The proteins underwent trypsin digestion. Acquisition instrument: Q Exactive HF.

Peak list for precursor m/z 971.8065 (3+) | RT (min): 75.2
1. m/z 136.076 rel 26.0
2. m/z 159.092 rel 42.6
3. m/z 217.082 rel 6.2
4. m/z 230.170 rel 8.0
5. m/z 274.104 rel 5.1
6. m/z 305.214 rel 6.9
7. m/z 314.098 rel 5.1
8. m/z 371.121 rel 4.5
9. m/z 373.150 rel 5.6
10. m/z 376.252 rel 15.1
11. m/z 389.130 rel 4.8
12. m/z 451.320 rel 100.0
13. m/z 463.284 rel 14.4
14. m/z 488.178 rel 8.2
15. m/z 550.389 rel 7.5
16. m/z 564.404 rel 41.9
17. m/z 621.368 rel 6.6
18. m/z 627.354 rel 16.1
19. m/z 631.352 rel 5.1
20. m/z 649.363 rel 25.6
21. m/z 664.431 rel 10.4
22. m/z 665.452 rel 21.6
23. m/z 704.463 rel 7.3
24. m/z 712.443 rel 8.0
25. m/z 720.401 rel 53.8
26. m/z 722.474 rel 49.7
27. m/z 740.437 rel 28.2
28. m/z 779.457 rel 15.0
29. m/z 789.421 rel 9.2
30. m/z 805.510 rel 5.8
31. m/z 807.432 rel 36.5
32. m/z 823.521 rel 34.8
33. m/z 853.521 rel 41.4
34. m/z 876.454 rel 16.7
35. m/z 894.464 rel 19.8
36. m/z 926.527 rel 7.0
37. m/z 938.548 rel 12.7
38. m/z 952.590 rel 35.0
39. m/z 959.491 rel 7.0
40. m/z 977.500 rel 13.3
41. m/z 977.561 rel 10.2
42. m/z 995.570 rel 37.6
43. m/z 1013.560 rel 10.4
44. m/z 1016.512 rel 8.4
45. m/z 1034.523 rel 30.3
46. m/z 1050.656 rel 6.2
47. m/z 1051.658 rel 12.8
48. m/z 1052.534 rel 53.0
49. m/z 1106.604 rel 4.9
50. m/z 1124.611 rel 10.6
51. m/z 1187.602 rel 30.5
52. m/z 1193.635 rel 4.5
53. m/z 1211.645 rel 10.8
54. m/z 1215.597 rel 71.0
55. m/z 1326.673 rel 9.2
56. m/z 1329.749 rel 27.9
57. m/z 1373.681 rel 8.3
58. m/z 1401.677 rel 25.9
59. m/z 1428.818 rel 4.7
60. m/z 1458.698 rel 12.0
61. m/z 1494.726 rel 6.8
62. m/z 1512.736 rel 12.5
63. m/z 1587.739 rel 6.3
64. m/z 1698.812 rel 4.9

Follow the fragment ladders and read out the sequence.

Charge 3+ and m/z 971.8065 put the neutral mass of the precursor at 2912.398 Da.

y ladder from the C-terminus, baseline water + proton = 19.018:
y1 451.320: +432.302 = K(+304.21)
y2 564.404: +113.084 = L/I
y3 665.452: +101.048 = T
y4 722.474: +57.022 = G
y5 823.521: +101.047 = T
y6 938.548: +115.027 = D
y7 995.570: +57.022 = G
y8 1124.611: +129.041 = E
y9 1211.645: +87.034 = S
y10 1326.673: +115.028 = D
y? 1512.736: +186.063 = possibly W, or A + D, or E + G (order not shown)
y? 1698.812: +186.076 = W
The last y ion falls 1214.59 short of MH+, which corresponds to unidentified residues

Stepping through the b ions from the N-terminus, beginning from a proton (1.007):
b1 376.252: +375.245 = A with the terminal +304.21
b2 463.284: +87.032 = S
b3 649.363: +186.079 = W
b4 720.401: +71.038 = A
b5 807.432: +87.031 = S
b6 894.464: +87.032 = S
b8 1052.534: +158.070 = possibly A + S, or G + T (order not shown)
b9 1215.597: +163.063 = Y
b10 1401.677: +186.080 = W
b11 1458.698: +57.021 = G
b12 1587.739: +129.041 = E

Result: [TMTpro]-ASWASS[158.070 Da]YWGEDSEGDTGTLK[TMTpro], incomplete where a mass is shown. Mass does not tell L from I, so L stands for either.

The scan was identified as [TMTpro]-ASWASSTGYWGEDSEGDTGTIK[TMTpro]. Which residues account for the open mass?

TG weighs 158.069, for the gap of 158.070.
The whole peptide comes to 2912.396 Da, against 2912.398 measured.

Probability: 99%
Fragment matches: 451.320 -> y1, 1215.597 -> b9, 720.401 -> b4, 1052.534 -> b8, 722.474 -> y4, 159.092 -> immonium W, 564.404 -> y2, 995.570 -> y7, 807.432 -> b5, 823.521 -> y5, 1187.602 -> a9, 1034.523 -> b8-H2O, 136.076 -> immonium Y, 1401.677 -> b10, 649.363 -> b3, 665.452 -> y3, 894.464 -> b6, 876.454 -> b6-H2O, 376.252 -> b1, 463.284 -> b2, 977.500 -> b7-H2O, 938.548 -> y6, 1512.736 -> y12, 1458.698 -> b11, 1211.645 -> y9, 1124.611 -> y8, 977.561 -> y7-H2O, 1326.673 -> y10, 789.421 -> b5-H2O, 1373.681 -> a10, 488.178 -> internal WGED, 704.463 -> y4-H2O, 305.214 -> whole tag, 1494.726 -> y12-H2O, 621.368 -> a3, 1587.739 -> b12, 217.082 -> internal SE, 805.510 -> y5-H2O, 373.150 -> internal WGE, 274.104 -> internal SEG, 631.352 -> b3-H2O, 1106.604 -> y8-H2O, 1698.812 -> y13, 389.130 -> internal GEDS, 1193.635 -> y9-H2O